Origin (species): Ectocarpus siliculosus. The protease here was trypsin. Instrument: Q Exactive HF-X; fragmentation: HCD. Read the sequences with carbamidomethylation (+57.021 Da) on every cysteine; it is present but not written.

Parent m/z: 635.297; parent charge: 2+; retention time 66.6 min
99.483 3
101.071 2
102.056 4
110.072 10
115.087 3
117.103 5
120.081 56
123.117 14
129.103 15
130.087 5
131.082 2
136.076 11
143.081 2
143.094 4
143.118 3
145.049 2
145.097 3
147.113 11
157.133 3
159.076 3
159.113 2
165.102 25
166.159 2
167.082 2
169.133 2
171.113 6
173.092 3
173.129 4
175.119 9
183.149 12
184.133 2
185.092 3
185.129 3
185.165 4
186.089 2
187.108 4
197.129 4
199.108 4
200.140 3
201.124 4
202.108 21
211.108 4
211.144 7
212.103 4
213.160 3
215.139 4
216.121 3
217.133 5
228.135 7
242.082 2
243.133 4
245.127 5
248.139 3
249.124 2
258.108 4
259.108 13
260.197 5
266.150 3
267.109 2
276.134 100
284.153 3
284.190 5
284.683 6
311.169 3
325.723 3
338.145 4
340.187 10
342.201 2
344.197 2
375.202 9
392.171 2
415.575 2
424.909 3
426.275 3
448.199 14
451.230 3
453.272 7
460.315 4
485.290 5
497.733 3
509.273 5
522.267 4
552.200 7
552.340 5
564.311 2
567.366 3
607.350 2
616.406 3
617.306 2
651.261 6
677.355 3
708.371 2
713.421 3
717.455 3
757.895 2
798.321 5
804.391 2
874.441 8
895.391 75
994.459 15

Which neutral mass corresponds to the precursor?
(m/z − 1.00728) × 2 = 1268.579 Da.

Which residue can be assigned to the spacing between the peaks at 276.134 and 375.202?
The gap equals 99.068 and corresponds to valine (V), which has a residue mass of 99.068.

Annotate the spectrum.
y1 = 175.12, y3 = 392.17, y4 = 552.20, y7 = 895.39, y7++ = 448.20, y8 = 994.46, y8++ = 497.73, b2 = 276.13, b3 = 375.20, b2-NH3 = 259.11, a2 = 248.14, int. VP-CO = 169.13, int. VP = 197.13, int. QV-CO = 200.14, int. PF-CO = 217.13, int. QV = 228.14, int. PF = 245.13, int. VPF = 344.20, immonium Q = 101.07, immonium F = 120.08

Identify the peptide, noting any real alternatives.
FQVPFVCGCR [99%]

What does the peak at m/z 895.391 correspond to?
m/z 895.391 is due to y7, that is, the last 7 residues (PFVCGCR), charge 1+.

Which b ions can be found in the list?
b2 and b3.